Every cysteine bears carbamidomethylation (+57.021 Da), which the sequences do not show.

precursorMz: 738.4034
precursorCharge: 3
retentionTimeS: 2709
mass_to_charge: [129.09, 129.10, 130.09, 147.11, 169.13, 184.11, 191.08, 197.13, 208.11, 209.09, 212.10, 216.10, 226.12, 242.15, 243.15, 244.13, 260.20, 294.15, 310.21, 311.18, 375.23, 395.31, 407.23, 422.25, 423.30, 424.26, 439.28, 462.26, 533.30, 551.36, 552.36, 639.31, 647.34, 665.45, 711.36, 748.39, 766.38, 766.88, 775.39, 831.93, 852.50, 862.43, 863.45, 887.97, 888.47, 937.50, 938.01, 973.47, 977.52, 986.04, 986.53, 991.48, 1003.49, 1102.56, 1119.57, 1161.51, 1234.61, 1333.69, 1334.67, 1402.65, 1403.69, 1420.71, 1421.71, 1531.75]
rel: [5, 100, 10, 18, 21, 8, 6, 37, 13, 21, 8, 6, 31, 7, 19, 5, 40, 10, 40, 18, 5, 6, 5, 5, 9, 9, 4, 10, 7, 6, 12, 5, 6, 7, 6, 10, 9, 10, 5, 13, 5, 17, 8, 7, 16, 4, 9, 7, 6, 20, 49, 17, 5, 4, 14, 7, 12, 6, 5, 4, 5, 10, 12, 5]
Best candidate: KNPVLLQSVDKENTNASDLK [0.99]
PTMs: none
Molecular formula: C94H161N27O34
Calculated mass: 2212.1699 Da
Precursor error: +8.3 ppm
Bonds covered: 18 of 19
Neutral mass: 2212.188 Da
Fragment matches: 129.10 is y1-H2O | 130.09 is y1-NH3 | 147.11 is y1 | 226.12 is b2-NH3 | 243.15 is b2 | 260.20 is y2 | 310.21 is PVL internal | 311.18 is NPV internal | 375.23 is y3 | 422.25 is b4-NH3 | 423.30 is PVLL internal | 424.26 is NPVL internal | 439.28 is b4 | 462.26 is y4 | 533.30 is y5 | 551.36 is PVLLQ internal | 552.36 is b5 | 647.34 is y6 | 665.45 is b6 | 748.39 is y7 | 766.38 is y14-NH3^2+ | 766.88 is y14-NH3^2+ isotope | 862.43 is y8 | 887.97 is y16^2+ | 937.50 is y17^2+ | 973.47 is y9-H2O | 977.52 is y18-NH3^2+ | 986.04 is y18^2+ | 991.48 is y9 | 1102.56 is y10-NH3 | 1119.57 is y10 | 1234.61 is y11 | 1333.69 is y12 | 1403.69 is y13-NH3 | 1420.71 is y13 | 1421.71 is y13 isotope | 1531.75 is y14-NH3

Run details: Digestion enzyme: trypsin. Fragmentation by HCD; spectra measured on Orbitrap Fusion Lumos.